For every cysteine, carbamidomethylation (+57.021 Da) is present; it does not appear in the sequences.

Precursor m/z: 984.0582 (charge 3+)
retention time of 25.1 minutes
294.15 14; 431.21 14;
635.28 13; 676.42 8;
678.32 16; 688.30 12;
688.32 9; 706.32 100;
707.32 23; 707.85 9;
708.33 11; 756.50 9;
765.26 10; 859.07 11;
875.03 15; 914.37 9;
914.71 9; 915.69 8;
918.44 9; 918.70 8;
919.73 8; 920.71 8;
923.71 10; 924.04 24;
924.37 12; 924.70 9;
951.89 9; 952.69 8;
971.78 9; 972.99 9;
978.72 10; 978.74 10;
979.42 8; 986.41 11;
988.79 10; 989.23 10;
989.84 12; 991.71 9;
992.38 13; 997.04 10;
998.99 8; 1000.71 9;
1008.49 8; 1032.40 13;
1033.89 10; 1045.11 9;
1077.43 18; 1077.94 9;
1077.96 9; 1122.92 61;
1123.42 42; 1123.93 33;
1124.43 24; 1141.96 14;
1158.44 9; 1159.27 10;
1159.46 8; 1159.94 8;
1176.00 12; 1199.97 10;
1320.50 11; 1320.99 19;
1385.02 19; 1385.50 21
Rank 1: ATEEGFAPPEDDEIEEHQQEDQDEY
How sure: highly likely
Error: -1.9 ppm
Matched intensity: 34%
Bonds covered: 8 of 24
Source protein: Microtubule-associated protein RP/EB family member 3 (MAPRE3, Q9UPY8)
Protein positions: 257-281
Organism: Homo sapiens
Observed mass: 2949.153 Da
Fragment annotation: 431.21 is b4 | 635.28 is b6 | 688.30 is b7-H2O | 706.32 is b7 | 707.32 is b7 iso1 | 1077.43 is b19++ | 1122.92 is y18++ | 1141.96 is b20++ | 1158.44 is y19++ | 1320.50 is y10 | 1320.99 is b23++ | 1385.50 is b24++

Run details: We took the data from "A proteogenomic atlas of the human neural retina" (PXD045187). Taxon: Homo sapiens. Sample details: material: neural retina; clinical group: healthy (no visual impairment). Proteins were cut into peptides with chymotrypsin. Instrument: timsTOF Pro 2. Fragment tolerance: 0.5 m/z.